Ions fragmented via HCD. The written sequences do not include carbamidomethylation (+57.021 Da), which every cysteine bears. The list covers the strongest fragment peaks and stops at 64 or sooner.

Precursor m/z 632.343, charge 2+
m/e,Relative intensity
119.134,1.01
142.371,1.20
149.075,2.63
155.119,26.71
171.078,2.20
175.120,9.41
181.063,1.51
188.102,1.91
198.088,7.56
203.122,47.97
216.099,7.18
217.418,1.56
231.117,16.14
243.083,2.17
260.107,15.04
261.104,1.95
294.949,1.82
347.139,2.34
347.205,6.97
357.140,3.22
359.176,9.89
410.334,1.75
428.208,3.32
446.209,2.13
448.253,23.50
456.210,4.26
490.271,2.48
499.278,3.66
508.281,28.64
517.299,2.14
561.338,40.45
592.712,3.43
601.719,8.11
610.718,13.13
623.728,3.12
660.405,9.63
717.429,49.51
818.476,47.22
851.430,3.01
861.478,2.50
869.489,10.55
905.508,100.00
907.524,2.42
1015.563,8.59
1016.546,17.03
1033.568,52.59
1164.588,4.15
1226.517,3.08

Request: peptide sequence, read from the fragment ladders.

The precursor, m/z 632.343 with charge state 2+, has neutral mass 1262.671 Da.

y ions in order from the C-terminus, measured from water plus a proton (19.018):
y1 175.120: +156.102 = R
y3 347.205: +172.085 = possibly A + T
y4 448.253: +101.048 = T
y5 561.338: +113.085 = L/I
y6 660.405: +99.067 = V
y7 717.429: +57.024 = G
y8 818.476: +101.047 = T
y9 905.508: +87.032 = S
y10 1033.568: +128.060 = Q
Difference between MH+ and the last y ion: 230.11 = possibly M + V

b series, N-terminal end first, starting from the mass of a proton (1.007):
b2 231.117: +230.110 = possibly E + T, or M + V
b3 359.176: +128.059 = Q
b4 446.209: +87.033 = S

Reading, N- to C-terminus: [gap 230.110]QSTGVLT[gap 172.085]R (unresolved stretches are given as masses). L = Leu or Ile.

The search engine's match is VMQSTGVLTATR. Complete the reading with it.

- VM: calculated 230.109, observed 230.110
- AT: calculated 172.085, observed 172.085
Its calculated mass is 1262.665 Da, and the precursor gives 1262.671.

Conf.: secure, 99%
Interpreted peaks: 175.120 -> y1, 188.102 -> int(QS-CO), 198.088 -> int(QS-H2O), 203.122 -> a2, 216.099 -> int(QS), 231.117 -> b2, 260.107 -> int(MQ), 347.139 -> int(MQS), 347.205 -> y3, 359.176 -> b3, 446.209 -> b4, 448.253 -> y4, 508.281 -> y10-H2O 2+, 561.338 -> y5, 660.405 -> y6, 717.429 -> y7, 818.476 -> y8, 905.508 -> y9, 1015.563 -> y10-H2O, 1016.546 -> y10-NH3, 1033.568 -> y10